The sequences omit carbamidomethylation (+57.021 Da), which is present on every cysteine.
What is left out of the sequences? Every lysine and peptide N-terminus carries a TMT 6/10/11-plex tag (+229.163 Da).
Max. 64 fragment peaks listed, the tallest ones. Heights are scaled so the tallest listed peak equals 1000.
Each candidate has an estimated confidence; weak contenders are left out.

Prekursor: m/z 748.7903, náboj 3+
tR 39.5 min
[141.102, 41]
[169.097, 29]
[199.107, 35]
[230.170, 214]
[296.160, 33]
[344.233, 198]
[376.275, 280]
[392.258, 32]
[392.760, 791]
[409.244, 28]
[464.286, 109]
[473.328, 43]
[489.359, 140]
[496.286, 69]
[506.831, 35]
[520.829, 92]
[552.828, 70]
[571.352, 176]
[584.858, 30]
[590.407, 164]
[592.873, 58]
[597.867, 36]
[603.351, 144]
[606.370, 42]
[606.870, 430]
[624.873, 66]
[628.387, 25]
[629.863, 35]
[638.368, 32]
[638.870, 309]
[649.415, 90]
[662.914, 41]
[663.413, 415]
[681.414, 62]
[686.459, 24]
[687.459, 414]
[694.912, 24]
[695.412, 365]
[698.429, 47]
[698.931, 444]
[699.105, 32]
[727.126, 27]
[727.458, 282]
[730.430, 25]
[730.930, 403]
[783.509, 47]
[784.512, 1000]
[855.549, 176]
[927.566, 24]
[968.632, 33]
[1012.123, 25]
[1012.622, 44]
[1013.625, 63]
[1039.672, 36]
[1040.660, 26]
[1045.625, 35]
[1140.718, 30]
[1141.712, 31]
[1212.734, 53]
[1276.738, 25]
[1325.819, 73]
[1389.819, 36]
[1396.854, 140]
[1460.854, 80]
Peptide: M(ox)QKEITALAPPTIK - 99%
Modifications: oxidation on M1; Molecular formula: C93[13C]12H181N20[15N]3O27S; Calculated mass: 2243.3532 Da; Error: -1.8 ppm; Bonds covered: 10 of 13; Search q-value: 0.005; Source protein: Skeletal muscle actin 1 (ActSK1, A0A0B5J9E4); Observed mass: 2243.349 Da; Order taken from the database: M1-E4
Peak labels: 376.275 = y(1) +K, 489.359 = y(2) +I, 590.407 = y(3) +T, 687.459 = y(4) +P, 344.233 = y(4)^2, 784.512 = y(5) +P, 392.760 = y(5)^2, 855.549 = y(6) +A, 968.632 = y(7) +L, 1039.672 = y(8) +A, 1140.718 = y(9) +T, 496.286 = b(4)^2, 552.828 = b(5)^2 +I, 603.351 = b(6)^2 +T, 1276.738 = b(7) +A, 638.870 = b(7)^2, 1389.819 = b(8) +L, 695.412 = b(8)^2, 1460.854 = b(9) +A, 730.930 = b(9)^2, 927.566 = b(4)-CH4SO, 1212.734 = b(7)-CH4SO, 629.863 = b(7)-H2O^2, 1325.819 = b(8)-CH4SO, 1396.854 = b(9)-CH4SO, 727.458 = parent-CH4SO^3, 141.102 = AP-CO internal, 169.097 = AP internal, 199.107 = PT internal, 296.160 = PPT internal, 409.244 = PPTI internal, 230.170 = cleaved tag, 1141.712 = y(9) iso1

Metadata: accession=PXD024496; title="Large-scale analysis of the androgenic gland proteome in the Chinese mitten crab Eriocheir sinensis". Biological source: Eriocheir sinensis. Recorded for this sample: material: androgenic gland. For digestion, trypsin was used. Recorded with HCD fragmentation (instrument: Q Exactive HF).